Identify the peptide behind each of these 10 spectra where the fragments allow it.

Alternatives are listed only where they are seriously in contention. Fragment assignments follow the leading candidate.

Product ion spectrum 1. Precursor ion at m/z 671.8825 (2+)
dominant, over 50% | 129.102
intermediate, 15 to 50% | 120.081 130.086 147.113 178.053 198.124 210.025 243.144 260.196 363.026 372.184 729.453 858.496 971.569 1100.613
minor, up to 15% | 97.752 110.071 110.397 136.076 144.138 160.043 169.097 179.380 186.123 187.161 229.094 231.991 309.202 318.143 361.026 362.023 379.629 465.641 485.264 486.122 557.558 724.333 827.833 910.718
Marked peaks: 129.102 y1-H2O; 130.086 y1-NH3; 147.113 y1; 243.144 b2; 260.196 y2; 372.184 b3; 485.264 b4; 729.453 y7; 858.496 y8; 971.569 y9; 1100.613 y10
Possible identities: {"(+57.02)-GKELEAGDLILK": "65%", "GK(+57.02)ELEAGDLILK": "10%"}
The peaks do not settle the modification site.

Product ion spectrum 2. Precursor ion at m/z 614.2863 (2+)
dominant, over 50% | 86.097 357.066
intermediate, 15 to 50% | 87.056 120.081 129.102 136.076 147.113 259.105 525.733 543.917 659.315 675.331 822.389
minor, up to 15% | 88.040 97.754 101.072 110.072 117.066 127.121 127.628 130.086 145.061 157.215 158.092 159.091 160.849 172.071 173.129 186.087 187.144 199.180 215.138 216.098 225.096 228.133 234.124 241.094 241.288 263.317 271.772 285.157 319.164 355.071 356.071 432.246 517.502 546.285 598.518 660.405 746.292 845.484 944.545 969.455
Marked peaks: 86.097 L/I immonium; 87.056 N immonium; 88.040 D immonium; 117.066 a2; 120.081 F immonium; 129.102 y1-H2O; 130.086 y1-NH3; 145.061 b2; 147.113 y1; 172.071 internal GN; 228.133 internal NL; 241.094 b3-H2O; 259.105 b3; 285.157 internal NLG; 319.164 y3; 432.246 y4; 546.285 y5; 675.331 y6
Possible identities: {"SGNFFENLGDK": "99%"}
Calculated monoisotopic mass: 1226.5568 Da
Mass error: +1.0 ppm
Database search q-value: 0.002

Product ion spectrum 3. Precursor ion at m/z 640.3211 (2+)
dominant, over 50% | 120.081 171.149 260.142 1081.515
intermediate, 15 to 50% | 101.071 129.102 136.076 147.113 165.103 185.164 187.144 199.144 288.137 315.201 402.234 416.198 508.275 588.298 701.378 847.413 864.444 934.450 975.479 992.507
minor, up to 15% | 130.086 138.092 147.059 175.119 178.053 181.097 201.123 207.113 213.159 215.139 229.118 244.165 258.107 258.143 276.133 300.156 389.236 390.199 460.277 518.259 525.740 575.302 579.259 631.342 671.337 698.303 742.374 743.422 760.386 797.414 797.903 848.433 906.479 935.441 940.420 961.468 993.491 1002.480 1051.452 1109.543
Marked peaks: 101.071 Q immonium; 129.102 y1-H2O; 130.086 y1-NH3; 136.076 Y immonium; 147.059 a1; 147.113 y1; 201.123 y2-NH3; 260.142 a2; 288.137 b2; 300.156 internal IGE; 315.201 y3; 402.234 y4; 416.198 b3; 579.259 b4; 588.298 y6; 701.378 y7; 847.413 y8-NH3; 864.444 y8; 975.479 y9-NH3; 992.507 y9
Possible identities: {"(+43.01)-MLQYIGESPAK": "85%"}
Calculated monoisotopic mass: 1278.6278 Da
Mass error: -0.1 ppm
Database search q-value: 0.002

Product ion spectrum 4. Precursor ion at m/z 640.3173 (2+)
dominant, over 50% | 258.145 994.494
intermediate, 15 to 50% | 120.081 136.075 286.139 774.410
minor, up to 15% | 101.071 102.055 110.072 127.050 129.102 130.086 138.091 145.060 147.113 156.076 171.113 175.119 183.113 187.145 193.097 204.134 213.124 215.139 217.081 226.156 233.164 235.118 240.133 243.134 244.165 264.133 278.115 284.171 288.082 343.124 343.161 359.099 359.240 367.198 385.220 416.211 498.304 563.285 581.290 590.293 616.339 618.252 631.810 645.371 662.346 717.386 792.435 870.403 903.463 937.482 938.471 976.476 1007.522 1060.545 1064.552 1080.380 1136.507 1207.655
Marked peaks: 102.055 E immonium; 136.075 Y immonium; 145.060 a1; 171.113 internal IG; 175.119 y1; 258.145 a2; 278.115 internal GYG; 286.139 b2; 343.161 b3; 359.240 y3; 616.339 y6; 631.810 prec-NH3++; 717.386 y7; 774.410 y8; 976.476 y10-H2O; 994.494 y10
Possible identities: {"D(+57.02)IGYGTGAEAIR": "55%", "(+57.02)-DIGYGTGAEAIR": "15%"}
The peaks do not settle the modification site.

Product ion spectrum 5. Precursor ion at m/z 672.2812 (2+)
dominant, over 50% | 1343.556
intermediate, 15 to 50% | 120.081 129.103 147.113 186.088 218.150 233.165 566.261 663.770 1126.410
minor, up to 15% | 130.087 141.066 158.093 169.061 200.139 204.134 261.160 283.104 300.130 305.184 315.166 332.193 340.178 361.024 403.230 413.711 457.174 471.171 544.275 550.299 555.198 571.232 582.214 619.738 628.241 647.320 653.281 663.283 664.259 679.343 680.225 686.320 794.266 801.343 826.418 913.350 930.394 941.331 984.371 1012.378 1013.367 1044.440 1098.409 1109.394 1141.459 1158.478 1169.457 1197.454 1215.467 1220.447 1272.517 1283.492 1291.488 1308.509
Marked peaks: 120.081 F immonium; 129.103 y1-H2O; 130.087 y1-NH3; 147.113 y1; 158.093 a2; 169.061 b2-NH3; 186.088 b2; 200.139 y2-H2O; 218.150 y2; 283.104 b3-NH3; 300.130 b3; 315.166 y3-NH3; 332.193 y3; 403.230 y4; 550.299 y5; 571.232 y10-NH3++; 647.320 y6-NH3; 663.283 prec-H2O++; 663.770 prec-NH3++; 680.225 b6; 794.266 b7; 801.343 y7; 930.394 y8; 941.331 b8; 1012.378 b9; 1044.440 y9; 1109.394 b10-NH3; 1126.410 b10; 1141.459 y10-NH3; 1158.478 y10; 1169.457 a11; 1197.454 b11; 1272.517 y11; 1343.556 prec
Possible identities: {"ANNNEDNFANAK and a sodium ion in place of a proton (+21.982 Da), position not fixed by the fragments": "90%"}

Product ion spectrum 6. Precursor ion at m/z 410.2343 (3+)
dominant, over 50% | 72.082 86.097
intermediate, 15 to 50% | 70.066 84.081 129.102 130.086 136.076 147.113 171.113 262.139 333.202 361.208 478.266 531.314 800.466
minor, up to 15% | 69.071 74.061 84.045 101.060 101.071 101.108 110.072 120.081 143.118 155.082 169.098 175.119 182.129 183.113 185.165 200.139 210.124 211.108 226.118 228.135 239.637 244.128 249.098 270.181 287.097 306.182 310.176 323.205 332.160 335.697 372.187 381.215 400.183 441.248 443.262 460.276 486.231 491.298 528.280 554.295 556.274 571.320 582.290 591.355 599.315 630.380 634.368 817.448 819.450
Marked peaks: 72.082 V immonium; 74.061 y1++; 84.081 K-NH3 immonium; 86.097 L/I immonium; 101.108 K immonium; 129.102 y1-H2O; 130.086 y1-NH3; 143.118 internal VA-CO; 147.113 y1; 171.113 internal VA; 182.129 b2-H2O; 183.113 b2-NH3; 200.139 b2; 228.135 internal NI; 244.128 y2-H2O; 262.139 y2; 270.181 internal VAV; 287.097 internal N(+0.98)GN; 361.208 y3; 372.187 b4; 400.183 internal N(+0.98)GNI; 460.276 y4; 486.231 b5; 531.314 y5; 571.320 a6; 582.290 b6-NH3; 599.315 b6; 630.380 y6
Possible identities: {"AKN(+0.98)GNIVAVVDK": "95%"}
Calculated monoisotopic mass: 1227.6823 Da
Mass error: -1.0 ppm
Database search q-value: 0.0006

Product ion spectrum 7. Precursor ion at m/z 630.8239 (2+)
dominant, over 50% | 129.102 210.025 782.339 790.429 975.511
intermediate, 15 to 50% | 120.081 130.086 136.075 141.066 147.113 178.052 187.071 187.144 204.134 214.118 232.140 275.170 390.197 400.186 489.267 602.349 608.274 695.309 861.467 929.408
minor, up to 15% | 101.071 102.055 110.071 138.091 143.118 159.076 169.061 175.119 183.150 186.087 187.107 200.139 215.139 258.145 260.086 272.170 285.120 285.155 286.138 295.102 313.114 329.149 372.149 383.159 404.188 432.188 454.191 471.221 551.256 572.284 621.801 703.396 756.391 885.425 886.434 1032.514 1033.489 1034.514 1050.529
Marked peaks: 129.102 y1-H2O; 130.086 y1-NH3; 147.113 y1; 159.076 a2; 169.061 b2-H2O; 187.071 b2; 200.139 y2-H2O; 258.145 a3; 285.155 internal VNA; 286.138 b3; 383.159 b4-NH3; 390.197 y3; 400.186 b4; 454.191 b5-NH3; 471.221 b5; 489.267 y4; 602.349 y5; 703.396 y6; 790.429 y7; 861.467 y8; 975.511 y9
Possible identities: {"ADVNASTLVD(+57.02)AK": "30%", "ADVNASTLVDAK(+57.02)": "5%"}
The peaks do not settle the modification site.

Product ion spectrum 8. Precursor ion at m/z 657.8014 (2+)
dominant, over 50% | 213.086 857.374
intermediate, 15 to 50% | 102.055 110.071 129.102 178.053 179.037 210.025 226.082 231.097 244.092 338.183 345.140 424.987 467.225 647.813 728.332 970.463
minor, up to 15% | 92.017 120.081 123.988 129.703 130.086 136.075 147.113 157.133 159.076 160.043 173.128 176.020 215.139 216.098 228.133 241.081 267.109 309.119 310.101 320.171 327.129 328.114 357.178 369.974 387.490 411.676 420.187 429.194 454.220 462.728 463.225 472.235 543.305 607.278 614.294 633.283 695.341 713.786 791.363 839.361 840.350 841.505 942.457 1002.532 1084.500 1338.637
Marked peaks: none made
Possible identities: unknown

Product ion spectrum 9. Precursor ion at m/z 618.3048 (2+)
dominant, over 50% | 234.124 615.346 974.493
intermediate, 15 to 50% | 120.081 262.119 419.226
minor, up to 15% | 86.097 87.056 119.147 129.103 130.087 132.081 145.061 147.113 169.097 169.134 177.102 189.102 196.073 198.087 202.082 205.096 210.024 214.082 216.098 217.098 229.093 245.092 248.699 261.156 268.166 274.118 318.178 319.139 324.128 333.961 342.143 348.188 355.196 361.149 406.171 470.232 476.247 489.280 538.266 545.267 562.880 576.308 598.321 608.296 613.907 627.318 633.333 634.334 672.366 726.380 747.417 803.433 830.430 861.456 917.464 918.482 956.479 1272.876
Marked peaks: 87.056 a1; 120.081 F immonium; 129.103 y1-H2O; 130.087 y1-NH3; 145.061 internal GS; 147.113 y1; 177.102 internal FG-CO; 198.087 internal SQ-H2O; 202.082 internal SN; 205.096 internal FG; 216.098 internal SQ; 234.124 a2; 261.156 y2; 262.119 b2; 268.166 internal PVA; 319.139 b3; 348.188 y3; 355.196 internal PVAS; 406.171 b4; 419.226 y4; 598.321 y6-NH3; 615.346 y6; 726.380 y7-NH3; 830.430 y8; 917.464 y9; 956.479 y10-H2O; 974.493 y10
Possible identities: {"(+57.02)-GFGSSQPVASNK": "60%"}

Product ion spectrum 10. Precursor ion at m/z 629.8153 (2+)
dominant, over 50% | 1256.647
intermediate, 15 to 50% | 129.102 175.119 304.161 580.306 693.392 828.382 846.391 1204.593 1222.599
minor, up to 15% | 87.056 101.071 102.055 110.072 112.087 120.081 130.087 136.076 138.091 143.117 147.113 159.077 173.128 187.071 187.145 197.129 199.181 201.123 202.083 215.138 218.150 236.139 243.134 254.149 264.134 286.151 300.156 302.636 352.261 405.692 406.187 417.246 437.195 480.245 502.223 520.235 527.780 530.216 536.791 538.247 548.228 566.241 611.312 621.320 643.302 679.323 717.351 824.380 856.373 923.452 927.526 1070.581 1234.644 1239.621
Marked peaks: 102.055 E immonium; 112.087 R-NH3 immonium; 136.076 Y immonium; 159.077 a2; 175.119 y1; 187.071 b2; 215.138 internal EL-CO; 243.134 internal EL; 286.151 y2-H2O; 300.156 b3; 304.161 y2; 417.246 y3; 480.245 y7++; 527.780 y8-H2O++; 538.247 a5; 548.228 b5-H2O; 566.241 b5; 580.306 y4; 679.323 b6; 693.392 y5; 824.380 b7-H2O; 828.382 y6-H2O; 846.391 y6
Possible identities: {"GELLELYIER and an aluminium ion in place of three protons (+23.958 Da), position not fixed by the fragments": "90%"}

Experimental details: Sample organism: Flavobacterium johnsoniae. The protein sample was treated with trypsin for digestion. The peptides were measured on Q Exactive Plus. Peaks come from MaxQuant's processed lists, in which most multiply charged fragments are given as 1+.